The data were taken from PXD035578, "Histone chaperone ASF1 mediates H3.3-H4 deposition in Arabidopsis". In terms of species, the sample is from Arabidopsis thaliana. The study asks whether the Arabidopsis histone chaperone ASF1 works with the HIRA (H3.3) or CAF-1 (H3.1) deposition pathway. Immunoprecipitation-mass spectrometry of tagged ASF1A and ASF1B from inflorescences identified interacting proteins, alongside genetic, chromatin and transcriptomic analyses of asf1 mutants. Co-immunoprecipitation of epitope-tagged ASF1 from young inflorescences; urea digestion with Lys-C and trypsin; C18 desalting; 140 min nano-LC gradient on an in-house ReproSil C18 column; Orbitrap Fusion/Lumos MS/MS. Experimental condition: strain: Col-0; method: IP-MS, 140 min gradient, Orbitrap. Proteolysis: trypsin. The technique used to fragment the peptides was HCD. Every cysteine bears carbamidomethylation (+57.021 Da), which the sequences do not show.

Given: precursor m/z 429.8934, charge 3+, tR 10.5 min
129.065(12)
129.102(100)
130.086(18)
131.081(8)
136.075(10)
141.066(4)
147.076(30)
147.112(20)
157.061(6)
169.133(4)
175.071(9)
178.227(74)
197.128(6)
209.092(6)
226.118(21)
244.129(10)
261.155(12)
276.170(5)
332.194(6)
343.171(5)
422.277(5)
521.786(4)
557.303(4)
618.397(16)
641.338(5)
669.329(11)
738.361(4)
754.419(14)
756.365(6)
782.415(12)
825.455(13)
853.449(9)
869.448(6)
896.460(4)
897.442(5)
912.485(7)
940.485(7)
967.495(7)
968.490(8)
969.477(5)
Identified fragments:
y1+ +K 147.11
y2+ +N 261.16
y2++ 131.08
y3+ +A 332.19
y9++ 521.79
y10++ +A 557.30
b2+ +SS 175.07
y1-H2O+ 129.10
y1-NH3+ 130.09
y2-NH3+ 244.13
b2-H2O+ 157.06
a2+ 147.08
internal ADR 343.17
Candidates, best first:
* SSADRPQTLANK (prob. 90%)
Modified residues: none
Explained intensity: 45%
Bond coverage: 5 of 11